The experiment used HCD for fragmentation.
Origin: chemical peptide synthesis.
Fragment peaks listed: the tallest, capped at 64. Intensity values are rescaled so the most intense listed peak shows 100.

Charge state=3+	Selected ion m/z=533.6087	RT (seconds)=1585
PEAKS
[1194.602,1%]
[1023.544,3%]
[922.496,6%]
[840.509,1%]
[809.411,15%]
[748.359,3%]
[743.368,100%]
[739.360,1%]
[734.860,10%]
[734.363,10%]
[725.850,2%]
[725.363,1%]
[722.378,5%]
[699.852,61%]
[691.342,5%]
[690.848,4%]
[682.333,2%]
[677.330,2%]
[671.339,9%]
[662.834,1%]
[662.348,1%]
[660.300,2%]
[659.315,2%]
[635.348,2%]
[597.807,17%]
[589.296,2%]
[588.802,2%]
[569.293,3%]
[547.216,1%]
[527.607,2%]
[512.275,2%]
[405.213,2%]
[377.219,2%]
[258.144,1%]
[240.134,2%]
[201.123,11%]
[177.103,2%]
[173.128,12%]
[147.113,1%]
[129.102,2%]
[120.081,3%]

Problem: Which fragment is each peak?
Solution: [(147.113, "y1"), (635.348, "y6"), (722.378, "y7"), (809.411, "y8"), (922.496, "y9"), (1023.544, "y10"), (512.275, "y10++"), (569.293, "y11++"), (1194.602, "y12"), (597.807, "y12++"), (671.339, "y13++"), (699.852, "y14++"), (743.368, "y15++"), (201.123, "b2"), (258.144, "b3"), (405.213, "b4"), (677.330, "b7"), (129.102, "y1-H2O"), (588.802, "y12-H2O++"), (589.296, "y12-NH3++"), (662.834, "y13-NH3++"), (690.848, "y14-H2O++"), (691.342, "y14-NH3++"), (734.363, "y15-H2O++"), (734.860, "y15-NH3++"), (240.134, "b3-H2O"), (659.315, "b7-H2O"), (660.300, "b7-NH3"), (173.128, "a2"), (377.219, "a4"), (527.607, "prec-H2O+++"), (120.081, "F immonium")]

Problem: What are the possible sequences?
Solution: ISGFGNTLSSSTRGSK - confident, 99%

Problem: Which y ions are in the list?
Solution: y1, y6, y7, y8, y9, y10, y11, y12, y13, y14 and y15.

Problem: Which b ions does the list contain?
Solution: b2, b3, b4 and b7.

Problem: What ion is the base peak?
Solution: m/z 743.368 = y15++; the last 15 residues (SGFGNTLSSSTRGSK), charge 2+.

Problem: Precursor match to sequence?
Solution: Computed m/z 533.6093, giving -1.1 ppm error.